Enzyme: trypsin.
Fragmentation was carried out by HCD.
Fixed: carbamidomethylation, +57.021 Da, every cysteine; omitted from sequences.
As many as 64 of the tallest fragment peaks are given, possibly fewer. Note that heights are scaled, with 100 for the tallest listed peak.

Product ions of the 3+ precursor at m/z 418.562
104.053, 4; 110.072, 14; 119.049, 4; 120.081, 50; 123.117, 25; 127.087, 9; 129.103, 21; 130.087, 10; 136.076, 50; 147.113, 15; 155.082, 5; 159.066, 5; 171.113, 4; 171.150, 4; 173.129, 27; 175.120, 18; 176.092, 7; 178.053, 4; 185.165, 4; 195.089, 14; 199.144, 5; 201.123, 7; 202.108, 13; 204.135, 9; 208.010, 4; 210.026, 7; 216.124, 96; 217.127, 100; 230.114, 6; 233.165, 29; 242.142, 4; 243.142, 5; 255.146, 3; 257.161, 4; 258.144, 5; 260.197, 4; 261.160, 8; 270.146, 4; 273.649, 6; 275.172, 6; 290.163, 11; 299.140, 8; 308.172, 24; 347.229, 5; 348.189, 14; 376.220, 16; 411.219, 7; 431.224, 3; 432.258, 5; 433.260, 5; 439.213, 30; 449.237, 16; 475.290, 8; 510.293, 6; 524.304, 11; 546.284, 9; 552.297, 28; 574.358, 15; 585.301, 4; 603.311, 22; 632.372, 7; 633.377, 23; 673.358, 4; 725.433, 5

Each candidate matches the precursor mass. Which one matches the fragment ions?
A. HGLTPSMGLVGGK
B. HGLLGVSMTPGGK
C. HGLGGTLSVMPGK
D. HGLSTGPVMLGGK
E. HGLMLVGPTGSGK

It is E, HGLMLVGPTGSGK.

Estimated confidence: 0.99
What each peak is:
ion	m/z
imm M	104.053
imm H	110.072
y1-H2O+	129.103
y1-NH3+	130.087
y1+	147.113
b2+	195.089
y2+	204.135
y6++	273.649
b3-H2O+	290.163
b3+	308.172
y4+	348.189
a4+	411.219
y5-H2O+	431.224
b4+	439.213
y5+	449.237
a5+	524.304
y6+	546.284
b5+	552.297
y7-H2O+	585.301
y7+	603.311